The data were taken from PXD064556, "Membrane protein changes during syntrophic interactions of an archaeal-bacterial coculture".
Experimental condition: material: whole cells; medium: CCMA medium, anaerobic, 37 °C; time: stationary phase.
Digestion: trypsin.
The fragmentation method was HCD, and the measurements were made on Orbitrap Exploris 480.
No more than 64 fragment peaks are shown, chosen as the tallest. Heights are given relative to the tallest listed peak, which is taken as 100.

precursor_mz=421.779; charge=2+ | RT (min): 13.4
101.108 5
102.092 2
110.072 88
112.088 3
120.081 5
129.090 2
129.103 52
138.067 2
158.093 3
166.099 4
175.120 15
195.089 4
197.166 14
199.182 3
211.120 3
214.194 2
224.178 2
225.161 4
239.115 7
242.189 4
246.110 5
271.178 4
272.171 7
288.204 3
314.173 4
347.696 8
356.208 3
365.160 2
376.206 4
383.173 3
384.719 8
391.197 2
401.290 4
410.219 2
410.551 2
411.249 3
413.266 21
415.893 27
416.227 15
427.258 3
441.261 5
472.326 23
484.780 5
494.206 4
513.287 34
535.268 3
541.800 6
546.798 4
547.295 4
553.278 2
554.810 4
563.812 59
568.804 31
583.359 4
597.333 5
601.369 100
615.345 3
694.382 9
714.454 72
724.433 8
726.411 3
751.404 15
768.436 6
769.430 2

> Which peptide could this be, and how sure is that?
KIEAIIR (85%); KLEAIIR (15%)
Leucine and isoleucine cannot be told apart here.

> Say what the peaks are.
601.369	y5
714.454	y6
472.326	y4
413.266	p-NH3^2
175.120	y1
101.108	a1
583.359	y5-H2O
271.178	y2-NH3
242.189	b2
314.173	internal-IEA
225.161	b2-NH3
401.290	y3
112.088	Imm-R-NH3
158.093	y1-NH3
288.204	y2
427.258	internal-IEAI
214.194	a2
224.178	b2-H2O

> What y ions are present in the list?
y1, y2, y3, y4, y5 and y6.

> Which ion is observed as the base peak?
m/z 601.369 is identified as y5, representing the last 5 residues (EAIIR), charge 1+.